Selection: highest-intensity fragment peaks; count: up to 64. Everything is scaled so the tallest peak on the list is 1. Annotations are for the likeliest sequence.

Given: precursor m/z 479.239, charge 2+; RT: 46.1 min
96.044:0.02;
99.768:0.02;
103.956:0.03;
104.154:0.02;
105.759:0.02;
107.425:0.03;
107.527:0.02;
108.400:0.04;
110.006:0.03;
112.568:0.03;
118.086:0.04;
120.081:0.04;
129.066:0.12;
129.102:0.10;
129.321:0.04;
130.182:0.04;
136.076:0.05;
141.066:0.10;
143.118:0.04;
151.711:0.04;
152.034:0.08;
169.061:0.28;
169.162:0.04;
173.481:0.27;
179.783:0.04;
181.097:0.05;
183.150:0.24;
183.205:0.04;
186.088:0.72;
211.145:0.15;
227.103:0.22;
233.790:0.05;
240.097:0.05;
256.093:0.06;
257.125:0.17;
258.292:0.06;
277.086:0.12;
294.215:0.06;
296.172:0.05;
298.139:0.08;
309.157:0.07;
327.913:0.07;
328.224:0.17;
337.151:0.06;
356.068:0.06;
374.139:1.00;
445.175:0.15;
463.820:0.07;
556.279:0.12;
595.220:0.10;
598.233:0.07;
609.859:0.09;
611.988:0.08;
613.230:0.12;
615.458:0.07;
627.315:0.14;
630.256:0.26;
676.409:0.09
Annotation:
ion	m/z
y1	118.086
y3	328.224
b2	186.088
b3	257.125
b6	630.256
b2-NH3	169.061
b3-NH3	240.097
b4-NH3	337.151
b6-NH3	613.230
APE internal	298.139
PEM[Oxidation] internal	374.139
APEM[Oxidation] internal	445.175
Peptide call: GQAPEM[Oxidation]PLV
ID confidence: probable, 95%
Mods: oxidation on M6 | Elemental formula: C41H68N10O14S | Calculated monoisotopic mass: 956.4637 Da | Bond coverage: 4 of 8 | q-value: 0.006 | Organism: Homo sapiens | Neutral mass: 956.463 Da | Stretches of unproven order: G1-Q2, P4-M6, P7-L8

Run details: The sample was prepared from Homo sapiens. Sample conditions: run type: fraction series; strain: SK-N-MC expressing HLA-A*02:01; material: cells; health: Ewing sarcoma; treatment: untreated; extract: HLA class I peptides (bb7.2 immunoprecipitation); fraction: 10. Digestion enzyme: none used. Data were collected on Orbitrap Fusion.